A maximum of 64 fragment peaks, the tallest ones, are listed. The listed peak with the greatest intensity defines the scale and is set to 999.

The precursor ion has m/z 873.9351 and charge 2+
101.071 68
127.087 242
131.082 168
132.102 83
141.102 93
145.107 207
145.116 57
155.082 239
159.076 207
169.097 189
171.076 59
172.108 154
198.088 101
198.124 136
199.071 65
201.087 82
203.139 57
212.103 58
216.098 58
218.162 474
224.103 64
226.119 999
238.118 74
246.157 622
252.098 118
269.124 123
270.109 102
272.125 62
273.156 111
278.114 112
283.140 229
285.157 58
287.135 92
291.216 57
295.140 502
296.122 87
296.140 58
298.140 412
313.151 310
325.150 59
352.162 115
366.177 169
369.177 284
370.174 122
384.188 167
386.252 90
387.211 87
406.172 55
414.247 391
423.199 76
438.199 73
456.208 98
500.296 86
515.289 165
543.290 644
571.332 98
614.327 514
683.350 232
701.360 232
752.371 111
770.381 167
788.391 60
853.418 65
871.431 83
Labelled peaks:
543.290,b4
246.157,b1
614.327,b5
295.140,int(PQS-H2O)
218.162,a1
298.140,int(PAE)
414.247,b3
313.151,int(PQS)
369.177,int(PAEA)
683.350,b6-H2O
701.360,b6
283.140,int(GPQ)
770.381,b7-H2O
384.188,int(QTGP)
269.124,int(TGQ-H2O)
370.174,int(GPQS)
456.208,int(PAEAS)
287.135,int(TGQ)
386.252,a3
132.102,y1
871.431,b8-H2O
101.071,imm Q
272.125,int(AEA)
788.391,b7
203.139,y2
Leading candidate: [iTRAQ4plex]-TPAEASSTGQTGPQSAL
ID confidence: high, 99%
Mods: an iTRAQ 4-plex tag on the N-terminus
Elemental formula: C69[13C]3H119N20[15N]O29
Error: +0.2 ppm
Matched intensity: 54%
Bond coverage: 8 of 16
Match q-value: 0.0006
Taxon: Homo sapiens

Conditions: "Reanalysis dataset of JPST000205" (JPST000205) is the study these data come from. organism=Homo sapiens. The sample: strain: HCT116; material: cells; health: colorectal cancer; itraq mix: metastatic clone (116, 117) vs non-metastatic parent clone (114, 115). Proteins were cut into peptides with trypsin. The mass spectrometer was LTQ Orbitrap Velos.